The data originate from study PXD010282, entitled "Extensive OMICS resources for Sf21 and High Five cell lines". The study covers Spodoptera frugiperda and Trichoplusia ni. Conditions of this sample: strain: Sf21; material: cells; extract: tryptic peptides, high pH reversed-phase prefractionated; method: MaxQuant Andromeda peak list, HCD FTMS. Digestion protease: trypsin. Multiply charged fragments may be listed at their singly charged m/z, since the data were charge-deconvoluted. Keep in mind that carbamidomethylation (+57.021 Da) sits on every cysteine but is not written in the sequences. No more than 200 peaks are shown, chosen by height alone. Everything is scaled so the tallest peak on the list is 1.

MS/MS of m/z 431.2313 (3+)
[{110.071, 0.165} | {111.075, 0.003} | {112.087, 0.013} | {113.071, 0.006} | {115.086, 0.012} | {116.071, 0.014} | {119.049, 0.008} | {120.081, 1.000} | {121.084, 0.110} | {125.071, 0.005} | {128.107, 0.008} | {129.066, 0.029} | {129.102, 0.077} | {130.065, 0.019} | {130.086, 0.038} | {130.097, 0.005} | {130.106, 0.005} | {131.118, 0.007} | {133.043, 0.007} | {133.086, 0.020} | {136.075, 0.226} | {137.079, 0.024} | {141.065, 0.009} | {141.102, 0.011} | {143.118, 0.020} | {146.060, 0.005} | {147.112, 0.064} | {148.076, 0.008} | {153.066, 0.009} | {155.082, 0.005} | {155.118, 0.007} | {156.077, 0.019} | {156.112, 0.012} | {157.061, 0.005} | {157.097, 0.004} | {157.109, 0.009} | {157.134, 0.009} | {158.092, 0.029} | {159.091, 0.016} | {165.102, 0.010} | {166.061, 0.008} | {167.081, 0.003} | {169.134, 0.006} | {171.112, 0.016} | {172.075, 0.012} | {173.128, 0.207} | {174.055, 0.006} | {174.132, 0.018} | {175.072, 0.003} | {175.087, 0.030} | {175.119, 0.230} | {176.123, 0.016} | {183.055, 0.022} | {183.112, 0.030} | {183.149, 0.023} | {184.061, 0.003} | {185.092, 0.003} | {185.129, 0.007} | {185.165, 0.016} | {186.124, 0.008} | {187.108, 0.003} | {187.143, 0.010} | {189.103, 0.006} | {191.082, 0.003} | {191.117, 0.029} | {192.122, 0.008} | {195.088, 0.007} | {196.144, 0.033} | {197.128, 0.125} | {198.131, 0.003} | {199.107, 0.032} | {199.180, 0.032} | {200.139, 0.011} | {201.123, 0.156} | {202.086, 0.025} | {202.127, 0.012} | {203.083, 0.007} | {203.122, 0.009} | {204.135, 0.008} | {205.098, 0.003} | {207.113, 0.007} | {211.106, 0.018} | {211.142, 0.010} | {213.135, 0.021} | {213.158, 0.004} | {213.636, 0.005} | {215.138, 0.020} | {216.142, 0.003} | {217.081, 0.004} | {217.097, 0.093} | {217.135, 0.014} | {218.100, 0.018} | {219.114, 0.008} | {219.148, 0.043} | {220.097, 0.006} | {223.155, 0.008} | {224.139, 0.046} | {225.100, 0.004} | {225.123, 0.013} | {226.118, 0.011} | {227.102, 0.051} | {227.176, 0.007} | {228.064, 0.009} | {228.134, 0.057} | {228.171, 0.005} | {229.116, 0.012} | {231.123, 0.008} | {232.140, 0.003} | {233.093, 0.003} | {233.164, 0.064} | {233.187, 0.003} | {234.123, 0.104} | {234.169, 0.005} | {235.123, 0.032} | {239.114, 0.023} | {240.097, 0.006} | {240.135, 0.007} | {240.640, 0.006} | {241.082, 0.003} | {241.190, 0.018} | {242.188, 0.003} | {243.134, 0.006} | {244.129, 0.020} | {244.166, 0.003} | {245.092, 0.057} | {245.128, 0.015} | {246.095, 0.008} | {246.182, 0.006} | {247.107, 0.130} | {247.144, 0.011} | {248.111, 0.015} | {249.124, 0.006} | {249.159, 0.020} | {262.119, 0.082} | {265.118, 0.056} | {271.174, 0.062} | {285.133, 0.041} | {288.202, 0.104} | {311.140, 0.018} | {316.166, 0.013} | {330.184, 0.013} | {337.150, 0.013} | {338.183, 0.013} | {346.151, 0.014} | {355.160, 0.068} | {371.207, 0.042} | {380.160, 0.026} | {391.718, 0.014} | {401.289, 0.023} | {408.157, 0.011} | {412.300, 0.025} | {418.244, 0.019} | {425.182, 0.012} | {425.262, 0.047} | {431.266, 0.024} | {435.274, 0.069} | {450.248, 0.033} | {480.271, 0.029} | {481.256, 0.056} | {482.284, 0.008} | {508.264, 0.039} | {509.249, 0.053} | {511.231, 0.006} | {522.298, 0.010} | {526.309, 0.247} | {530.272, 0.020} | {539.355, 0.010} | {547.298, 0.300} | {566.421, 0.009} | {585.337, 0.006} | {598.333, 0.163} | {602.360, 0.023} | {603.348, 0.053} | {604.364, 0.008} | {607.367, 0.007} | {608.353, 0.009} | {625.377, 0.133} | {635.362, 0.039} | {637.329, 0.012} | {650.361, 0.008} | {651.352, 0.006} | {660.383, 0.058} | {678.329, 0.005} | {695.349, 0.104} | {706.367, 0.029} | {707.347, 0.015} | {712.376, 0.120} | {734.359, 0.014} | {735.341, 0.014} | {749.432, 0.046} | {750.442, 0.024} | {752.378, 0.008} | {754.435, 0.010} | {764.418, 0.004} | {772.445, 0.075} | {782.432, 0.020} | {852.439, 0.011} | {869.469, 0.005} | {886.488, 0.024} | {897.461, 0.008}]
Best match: EYLNFVTHIR (0.99)
Mods: none
Monoisotopic mass: 1290.6721 Da
Mass error: -0.0 ppm
Share of listed intensity explained: 38%
Measured neutral mass: 1290.672 Da
Order not fixed by the main ion series: E1-L3
Peaks accounted for:
175.119  y1
288.202  y2
425.262  y3
213.135  y3^2
526.309  y4
625.377  y5
772.445  y6
886.488  y7
157.109  y1-H2O
158.092  y1-NH3
271.174  y2-NH3
607.367  y5-H2O
608.353  y5-NH3
754.435  y6-H2O
869.469  y7-NH3
265.118  a2
338.183  int VTH
110.071  imm(H)
112.087  imm(R-NH3)
120.081  imm(F)
136.075  imm(Y)
111.075  imm(H) iso1
121.084  imm(F) iso1
137.079  imm(Y) iso1
176.123  y1 iso1
213.636  y3^2 iso1